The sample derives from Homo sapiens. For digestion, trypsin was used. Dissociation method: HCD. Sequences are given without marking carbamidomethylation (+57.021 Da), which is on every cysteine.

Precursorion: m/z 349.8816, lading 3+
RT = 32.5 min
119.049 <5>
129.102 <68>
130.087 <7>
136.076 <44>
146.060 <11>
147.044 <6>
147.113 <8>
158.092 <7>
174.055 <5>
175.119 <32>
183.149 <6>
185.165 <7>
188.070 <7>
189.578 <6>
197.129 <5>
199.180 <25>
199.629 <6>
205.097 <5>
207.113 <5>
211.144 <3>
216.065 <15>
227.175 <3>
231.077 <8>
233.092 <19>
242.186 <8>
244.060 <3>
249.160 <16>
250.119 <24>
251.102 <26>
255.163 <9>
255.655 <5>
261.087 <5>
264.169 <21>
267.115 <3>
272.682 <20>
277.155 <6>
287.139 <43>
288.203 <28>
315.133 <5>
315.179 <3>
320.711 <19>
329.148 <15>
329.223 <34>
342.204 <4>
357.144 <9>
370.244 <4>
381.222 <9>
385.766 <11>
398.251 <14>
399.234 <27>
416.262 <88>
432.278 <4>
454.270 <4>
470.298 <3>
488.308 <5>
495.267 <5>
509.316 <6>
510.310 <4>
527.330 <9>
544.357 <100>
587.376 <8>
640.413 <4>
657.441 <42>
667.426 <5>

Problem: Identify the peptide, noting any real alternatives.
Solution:
* NYLIKQIR (0.99)

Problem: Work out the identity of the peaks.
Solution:
| m/z | ion |
|---|---|
| 175.119 | y(1)+ |
| 288.203 | y(2)+ |
| 416.262 | y(3)+ |
| 544.357 | y(4)+ |
| 272.682 | y(4)++ |
| 657.441 | y(5)+ |
| 329.223 | y(5)++ |
| 385.766 | y(6)++ |
| 158.092 | y(1)-NH3+ |
| 398.251 | y(3)-H2O+ |
| 399.234 | y(3)-NH3+ |
| 527.330 | y(4)-NH3+ |
| 264.169 | y(4)-NH3++ |
| 640.413 | y(5)-NH3+ |
| 320.711 | y(5)-NH3++ |
| 261.087 | b(2)-NH3+ |
| 250.119 | a(2)+ |
| 199.180 | internal LI-CO |
| 227.175 | internal LI |
| 242.186 | internal IK |
| 249.160 | internal YL-CO |
| 277.155 | internal YL |
| 370.244 | internal IKQ |
| 136.076 | Imm-Y |

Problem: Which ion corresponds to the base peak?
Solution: The ion y(4)+ gives the peak at m/z 544.357; it corresponds to the last 4 residues (KQIR), charge 1+.

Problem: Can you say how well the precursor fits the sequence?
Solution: Theoretical m/z 349.8818; mass error -0.7 ppm.